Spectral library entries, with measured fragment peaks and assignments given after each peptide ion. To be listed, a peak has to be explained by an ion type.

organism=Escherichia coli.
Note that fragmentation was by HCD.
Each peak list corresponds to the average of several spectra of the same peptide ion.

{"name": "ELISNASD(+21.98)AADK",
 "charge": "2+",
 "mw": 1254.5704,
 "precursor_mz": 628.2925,
 "ions": {"1109.4729": [171, "b11"], "1091.4634": [57, "b11-H2O"], "1013.4520": [380, "y10"], "996.4382": [44, "y10-H2O M+1"], "995.4471": [82, "y10-H2O"], "994.4481": [62, "b10"], "966.4506": [126, "a10"], "923.4096": [78, "b9"], "900.3671": [690, "y9"], "883.3473": [68, "y9-NH3"], "882.3568": [101, "y9-H2O"], "852.3714": [281, "b8"], "834.3607": [84, "b8-H2O"], "813.3340": [130, "y8"], "699.2925": [74, "y7"], "619.2875": [142, "precursor-H2O++"], "610.2407": [61, "y6-H2O"], "563.7729": [57, "y11++"], "507.2297": [73, "y10++"], "404.2152": [107, "y4"], "333.1775": [73, "y3"], "262.1398": [233, "y2"], "244.1318": [57, "y2-H2O"], "243.1341": [457, "b2"], "225.1236": [107, "b2-H2O"], "215.1392": [1000, "a2"], "201.1236": [71, "int. IS"], "186.0876": [47, "int. NA"], "158.0927": [65, "int. NA-CO"], "147.1130": [399, "y1"], "130.0865": [292, "y1-NH3"], "129.1025": [350, "y1-H2O"], "102.0549": [114, "a1"]}}
Confidence in the match: 99%